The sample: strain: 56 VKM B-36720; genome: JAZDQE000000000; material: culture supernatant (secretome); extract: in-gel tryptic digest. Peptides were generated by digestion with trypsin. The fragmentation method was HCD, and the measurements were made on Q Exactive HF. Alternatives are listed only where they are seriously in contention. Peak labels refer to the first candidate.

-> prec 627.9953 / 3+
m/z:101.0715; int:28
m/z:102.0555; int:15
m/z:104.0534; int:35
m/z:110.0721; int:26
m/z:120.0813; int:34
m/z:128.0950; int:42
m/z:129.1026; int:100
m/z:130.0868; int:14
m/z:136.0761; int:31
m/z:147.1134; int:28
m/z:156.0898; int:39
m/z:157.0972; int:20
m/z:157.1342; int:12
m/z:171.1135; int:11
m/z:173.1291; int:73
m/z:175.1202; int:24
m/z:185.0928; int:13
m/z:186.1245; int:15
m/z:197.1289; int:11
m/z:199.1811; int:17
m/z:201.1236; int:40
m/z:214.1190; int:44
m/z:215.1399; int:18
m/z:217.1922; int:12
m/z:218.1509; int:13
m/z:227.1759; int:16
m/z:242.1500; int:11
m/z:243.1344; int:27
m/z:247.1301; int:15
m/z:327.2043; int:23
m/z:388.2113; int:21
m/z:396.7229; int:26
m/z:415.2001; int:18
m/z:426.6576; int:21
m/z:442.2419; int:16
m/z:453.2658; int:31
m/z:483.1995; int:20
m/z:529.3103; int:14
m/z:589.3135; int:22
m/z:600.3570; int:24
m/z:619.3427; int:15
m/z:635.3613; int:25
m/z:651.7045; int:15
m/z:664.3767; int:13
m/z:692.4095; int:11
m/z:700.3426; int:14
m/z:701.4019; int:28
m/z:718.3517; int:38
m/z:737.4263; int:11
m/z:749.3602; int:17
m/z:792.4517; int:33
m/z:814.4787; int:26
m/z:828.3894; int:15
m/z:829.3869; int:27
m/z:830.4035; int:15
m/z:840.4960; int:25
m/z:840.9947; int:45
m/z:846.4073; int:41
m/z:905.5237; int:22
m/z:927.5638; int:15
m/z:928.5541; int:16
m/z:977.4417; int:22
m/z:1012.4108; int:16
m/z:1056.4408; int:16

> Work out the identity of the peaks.
| m/z | ion |
|---|---|
| 147.1134 | y1 |
| 218.1509 | y2 |
| 442.2419 | y4 |
| 589.3135 | y5 |
| 718.3517 | y6 |
| 846.4073 | y7 |
| 186.1245 | b2 |
| 664.3767 | b6 |
| 396.7229 | b7^2 |
| 905.5237 | b8 |
| 453.2658 | b8^2 |
| 129.1026 | y1-18 |
| 130.0868 | y1-17 |
| 201.1236 | y2-17 |
| 700.3426 | y6-18 |
| 829.3869 | y7-17 |
| 415.2001 | y7-17^2 |
| 388.2113 | b7-17^2 |
| 101.0715 | imm. Q |
| 102.0555 | imm. E |
| 104.0534 | imm. M |
| 110.0721 | imm. H |
| 120.0813 | imm. F |

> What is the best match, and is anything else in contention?
GKDHLLQLMQEFSHAK
Confidence: confident, 99%

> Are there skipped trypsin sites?
The enzyme failed to cut after K2, giving a count of 1.